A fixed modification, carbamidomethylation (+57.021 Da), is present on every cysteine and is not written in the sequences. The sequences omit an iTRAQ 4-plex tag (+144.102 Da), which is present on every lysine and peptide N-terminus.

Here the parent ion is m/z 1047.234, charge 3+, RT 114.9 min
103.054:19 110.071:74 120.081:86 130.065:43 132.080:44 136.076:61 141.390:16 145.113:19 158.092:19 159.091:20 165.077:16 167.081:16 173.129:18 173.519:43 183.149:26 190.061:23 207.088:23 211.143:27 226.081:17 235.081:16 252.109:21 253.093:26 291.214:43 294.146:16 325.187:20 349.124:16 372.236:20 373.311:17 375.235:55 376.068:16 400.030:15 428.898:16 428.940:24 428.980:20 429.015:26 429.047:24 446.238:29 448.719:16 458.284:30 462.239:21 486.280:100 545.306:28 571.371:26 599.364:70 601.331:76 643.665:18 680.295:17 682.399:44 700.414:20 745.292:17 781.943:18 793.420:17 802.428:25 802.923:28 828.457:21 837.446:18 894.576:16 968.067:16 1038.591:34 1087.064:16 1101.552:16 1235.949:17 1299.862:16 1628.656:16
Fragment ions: 110.071 = imm H | 120.081 = imm F | 136.076 = imm Y | 158.092 = y1-NH3 | 183.149 = int(PL-CO) | 211.143 = int(PL) | 252.109 = int(HN) | 253.093 = int(DH) | 325.187 = int(PLN) | 372.236 = b2 | 375.235 = y3 | 458.284 = a3 | 486.280 = b3 | 571.371 = a4 | 599.364 = b4 | 601.331 = y5 | 682.399 = b5-H2O | 700.414 = b5 | 793.420 = b12-NH3^2+ | 828.457 = y7 | 837.446 = b13^2+ | 1038.591 = y9
Hits:
- LNNLTFLYLDHNALESVPLNLPESLR (0.90)
Modifications: only the fixed ones | Chemical formula: C140[13C]3H227N36[15N]O42 | Theoretical neutral mass: 3138.6835 Da | Intensity explained: 50% | Bonds covered: 9 of 25 | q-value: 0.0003 | Species: Homo sapiens | Residues the ladder does not order: L1-N2, F6-A13, L14-V17, P18-L19, N20-L21, P22-E23, S24-R26

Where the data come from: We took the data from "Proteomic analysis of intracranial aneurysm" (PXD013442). The sample analysed here came from Homo sapiens. For digestion, trypsin was used. The peptide ions were fragmented by HCD; the mass spectrometer was LTQ Orbitrap.